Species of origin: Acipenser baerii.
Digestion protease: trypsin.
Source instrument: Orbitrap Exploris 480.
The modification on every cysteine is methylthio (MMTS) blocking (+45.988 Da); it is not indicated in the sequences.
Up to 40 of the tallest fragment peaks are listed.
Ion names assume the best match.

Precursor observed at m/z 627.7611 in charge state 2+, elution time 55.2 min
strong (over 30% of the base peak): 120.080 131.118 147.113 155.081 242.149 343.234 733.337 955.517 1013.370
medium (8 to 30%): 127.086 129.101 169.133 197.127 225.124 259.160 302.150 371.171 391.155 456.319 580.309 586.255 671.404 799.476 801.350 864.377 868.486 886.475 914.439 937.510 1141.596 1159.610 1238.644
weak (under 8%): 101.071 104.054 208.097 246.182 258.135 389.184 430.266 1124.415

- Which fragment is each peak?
  343.23 [y3]; 733.34 [y7]; 242.15 [b2]; 1013.37 [y9]; 147.11 [y1]; 129.10 [y1-H2O]; 864.38 [y8]; 225.12 [b2-NH3]; 430.27 [y4]; 1124.42 [y10-NH3]; 246.18 [y2]; 101.07 [imm(Q)]; 104.05 [imm(M)]

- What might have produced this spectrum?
  LQCMPGCSPVK
P(correct): 0.99